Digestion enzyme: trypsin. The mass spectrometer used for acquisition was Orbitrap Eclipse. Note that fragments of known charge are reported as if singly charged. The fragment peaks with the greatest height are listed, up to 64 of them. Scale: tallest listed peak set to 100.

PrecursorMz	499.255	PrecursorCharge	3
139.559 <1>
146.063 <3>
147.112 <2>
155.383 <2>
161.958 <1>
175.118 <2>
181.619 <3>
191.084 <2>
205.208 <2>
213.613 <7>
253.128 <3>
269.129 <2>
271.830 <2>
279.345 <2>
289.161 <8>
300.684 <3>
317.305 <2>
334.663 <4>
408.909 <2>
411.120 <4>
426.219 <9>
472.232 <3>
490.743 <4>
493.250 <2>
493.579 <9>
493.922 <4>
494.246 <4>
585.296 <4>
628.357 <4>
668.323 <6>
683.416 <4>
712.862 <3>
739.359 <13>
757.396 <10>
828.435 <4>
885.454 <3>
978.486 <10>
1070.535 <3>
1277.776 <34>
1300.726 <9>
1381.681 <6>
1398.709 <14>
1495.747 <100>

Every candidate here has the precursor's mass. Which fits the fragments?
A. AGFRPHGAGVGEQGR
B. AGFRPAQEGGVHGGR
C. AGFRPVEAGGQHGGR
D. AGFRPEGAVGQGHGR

Choice C (AGFRPVEAGGQHGGR). Compare the matched b and y ions: 3 for A, 6 for B, 13 for C and 6 for D.

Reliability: 99%
Peak assignments: 1495.747 = precursor, 739.359 = y(8), 757.396 = b(7), 426.219 = y(4), 493.579 = precursor-NH3+++, 289.161 = y(3), 213.613 = y(4)++, 668.323 = y(7), 334.663 = y(7)++, 628.357 = b(6), 828.435 = b(8), 712.862 = y(14)++, 1070.535 = b(11), 885.454 = b(9), 493.250 = precursor-H2O+++, 175.118 = y(1), 269.129 = y(5)-NH3++